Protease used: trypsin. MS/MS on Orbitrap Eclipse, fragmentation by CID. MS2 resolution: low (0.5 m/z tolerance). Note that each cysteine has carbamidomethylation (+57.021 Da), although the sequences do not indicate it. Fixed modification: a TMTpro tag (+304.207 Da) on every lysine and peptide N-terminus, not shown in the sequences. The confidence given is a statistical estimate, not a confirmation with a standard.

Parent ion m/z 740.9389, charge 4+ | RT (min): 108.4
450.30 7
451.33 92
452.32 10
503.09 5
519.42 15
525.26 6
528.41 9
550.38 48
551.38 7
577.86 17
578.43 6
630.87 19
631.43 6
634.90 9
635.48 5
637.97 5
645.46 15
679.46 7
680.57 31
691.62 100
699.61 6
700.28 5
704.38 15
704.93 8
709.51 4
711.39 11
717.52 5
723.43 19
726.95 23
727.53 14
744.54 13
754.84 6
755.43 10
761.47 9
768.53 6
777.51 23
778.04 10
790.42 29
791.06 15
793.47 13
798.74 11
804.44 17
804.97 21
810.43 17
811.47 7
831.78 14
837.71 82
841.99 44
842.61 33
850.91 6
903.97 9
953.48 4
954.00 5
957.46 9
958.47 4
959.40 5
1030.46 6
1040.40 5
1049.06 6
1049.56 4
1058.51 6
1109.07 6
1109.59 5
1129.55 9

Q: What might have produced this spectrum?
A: GVAIVPTLVNIATFPDLAAGGEVK 99%

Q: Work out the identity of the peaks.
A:
  451.33 y1
  452.32 y1 M+1
  550.38 y2
  551.38 y2 M+1
  630.87 y10(2+)
  645.46 b4
  679.46 y3
  691.62 b11(2+)
  704.38 y11(2+)
  726.95 b12(2+)
  744.54 b5
  754.84 y12(2+)
  768.53 b13-H2O(2+)
  777.51 b13(2+)
  790.42 y13(2+)
  793.47 y5
  841.99 b14-H2O(2+)
  903.97 y15(2+)
  953.48 y16(2+)
  1109.07 y19(2+)